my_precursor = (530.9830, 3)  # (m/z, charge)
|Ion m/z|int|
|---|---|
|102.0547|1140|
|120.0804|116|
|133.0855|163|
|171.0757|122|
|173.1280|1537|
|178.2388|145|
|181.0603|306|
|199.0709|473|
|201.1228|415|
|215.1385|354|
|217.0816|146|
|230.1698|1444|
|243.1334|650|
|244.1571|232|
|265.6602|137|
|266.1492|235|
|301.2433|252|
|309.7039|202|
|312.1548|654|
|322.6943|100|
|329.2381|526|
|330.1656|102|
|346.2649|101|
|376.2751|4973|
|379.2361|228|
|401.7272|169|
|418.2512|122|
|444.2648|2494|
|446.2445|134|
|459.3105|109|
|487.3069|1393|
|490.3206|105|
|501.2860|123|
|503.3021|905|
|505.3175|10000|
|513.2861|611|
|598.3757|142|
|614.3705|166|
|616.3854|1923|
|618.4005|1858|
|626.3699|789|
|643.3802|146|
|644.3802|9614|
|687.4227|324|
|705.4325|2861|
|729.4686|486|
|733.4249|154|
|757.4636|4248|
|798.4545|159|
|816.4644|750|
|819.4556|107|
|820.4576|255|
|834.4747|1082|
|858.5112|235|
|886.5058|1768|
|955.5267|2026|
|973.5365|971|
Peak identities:
- 376.28: y1
- 505.32: y2
- 618.40: y3
- 309.70: y3^2
- 705.43: y4
- 834.47: y5
- 329.24: b1
- 444.26: b2
- 644.38: b4
- 757.46: b5
- 886.51: b6
- 973.54: b7
- 487.31: y2-H2O
- 244.16: y2-H2O^2
- 687.42: y4-H2O
- 816.46: y5-H2O
- 513.29: b3-H2O
- 626.37: b4-H2O
- 955.53: b7-H2O
- 301.24: a1
- 503.30: a3
- 616.39: a4
- 729.47: a5
- 858.51: a6
- 173.13: SL-CO internal
- 199.07: ES-H2O internal
- 201.12: SL internal
- 215.14: LE-CO internal
- 217.08: ES internal
- 243.13: LE internal
- 312.15: LES-H2O internal
- 330.17: LES internal
- 102.05: Imm-E
- 230.17: cleaved tag
Top candidate: [+229.1629]-VDSLLESLEK[+229.1629] (prob. 0.99)
Chemical formula: C65[13C]8H125N13[15N]2O23; Calculated mass: 1589.9282 Da; Share of listed intensity explained: 94%; Bond coverage: 8 of 9; From protein: RRM domain-containing protein (HNRNPC, A0ABI7XH28); Taxon: Felis catus; Observed mass: 1589.927 Da; Order not shown by the fragments: S3-L4

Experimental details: Sampled organism(s): Felis catus. The sample: material: kidney cortex. Peptides were produced with trypsin as the protease. Spectrometer: Orbitrap Fusion Lumos.